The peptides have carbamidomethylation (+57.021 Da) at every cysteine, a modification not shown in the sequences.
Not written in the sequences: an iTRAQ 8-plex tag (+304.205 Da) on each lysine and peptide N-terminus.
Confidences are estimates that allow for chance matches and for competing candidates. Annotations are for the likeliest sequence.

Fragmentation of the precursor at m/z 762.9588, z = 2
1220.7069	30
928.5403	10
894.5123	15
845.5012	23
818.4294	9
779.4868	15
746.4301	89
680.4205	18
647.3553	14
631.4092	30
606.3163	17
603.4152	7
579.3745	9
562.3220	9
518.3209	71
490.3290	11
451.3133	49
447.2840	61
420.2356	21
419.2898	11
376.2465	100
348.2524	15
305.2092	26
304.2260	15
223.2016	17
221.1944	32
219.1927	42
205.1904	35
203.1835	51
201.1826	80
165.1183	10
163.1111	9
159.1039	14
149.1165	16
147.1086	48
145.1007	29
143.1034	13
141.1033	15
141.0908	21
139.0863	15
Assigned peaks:
y1 +K	451.31
y2 +Q	579.37
y3 +T	680.42
y4 +V	779.49
y5 +D	894.51
b1 +A	376.25
b2 +A	447.28
b3 +A	518.32
b4 +I	631.41
b5 +D	746.43
b6 +V	845.50
b7-H2O	928.54
a1	348.25
a2	419.29
a3	490.33
tag ion	305.21
Ranked matches:
* AAAIDVTQK | very high
PTMs: only the fixed ones; Precursor mass error: -6.7 ppm; Protein match: Apolipoprotein F (LOC102189464, A0A452DNE9); Position in protein: 186-194; Taxon: Capra hircus; Measured neutral mass: 1523.903 Da; Residues the ladder does not order: none

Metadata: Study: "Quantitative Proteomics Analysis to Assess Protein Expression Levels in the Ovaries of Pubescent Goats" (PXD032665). This sample is of Capra hircus origin. Experimental condition: strain: Anhui white goat; material: ovary; itraq mix: prepubertal and pubertal ovaries. The sample was digested using trypsin. For these measurements the instrument was Q Exactive HF.